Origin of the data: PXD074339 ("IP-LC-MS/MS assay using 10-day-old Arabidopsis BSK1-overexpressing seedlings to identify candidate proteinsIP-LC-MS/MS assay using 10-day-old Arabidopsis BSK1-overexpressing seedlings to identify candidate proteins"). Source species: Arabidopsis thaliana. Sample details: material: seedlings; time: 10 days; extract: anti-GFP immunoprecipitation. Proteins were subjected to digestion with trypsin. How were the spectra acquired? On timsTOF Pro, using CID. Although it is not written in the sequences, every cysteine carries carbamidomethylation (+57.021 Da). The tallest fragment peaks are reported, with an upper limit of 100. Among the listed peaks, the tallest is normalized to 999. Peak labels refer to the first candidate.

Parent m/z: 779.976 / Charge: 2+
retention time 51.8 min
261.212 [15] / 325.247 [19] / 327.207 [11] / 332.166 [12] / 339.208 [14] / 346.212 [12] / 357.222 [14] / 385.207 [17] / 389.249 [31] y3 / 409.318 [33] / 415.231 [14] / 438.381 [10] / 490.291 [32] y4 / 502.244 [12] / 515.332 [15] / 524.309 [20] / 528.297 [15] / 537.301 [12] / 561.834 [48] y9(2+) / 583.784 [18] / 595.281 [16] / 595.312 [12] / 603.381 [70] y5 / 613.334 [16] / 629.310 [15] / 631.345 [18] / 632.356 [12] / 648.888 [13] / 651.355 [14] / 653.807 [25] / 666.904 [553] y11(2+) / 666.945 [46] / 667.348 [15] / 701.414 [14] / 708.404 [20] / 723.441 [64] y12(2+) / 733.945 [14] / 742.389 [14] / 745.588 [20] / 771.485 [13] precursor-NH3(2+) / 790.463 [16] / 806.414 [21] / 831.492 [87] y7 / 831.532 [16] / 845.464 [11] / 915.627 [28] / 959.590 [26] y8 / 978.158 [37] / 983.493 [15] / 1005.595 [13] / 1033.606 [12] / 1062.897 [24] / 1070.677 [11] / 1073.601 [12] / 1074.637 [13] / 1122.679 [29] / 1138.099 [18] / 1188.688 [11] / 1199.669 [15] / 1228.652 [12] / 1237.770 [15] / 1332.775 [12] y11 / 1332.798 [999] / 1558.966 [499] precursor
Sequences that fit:
#1 ILPIYKEVITELK | 0.99
Monoisotopic mass: 1557.9382 Da; Bonds covered: 8 of 12; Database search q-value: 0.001; Observed mass: 1557.937 Da; Residues the ladder does not order: P3-I4, E7-V8, E11-K13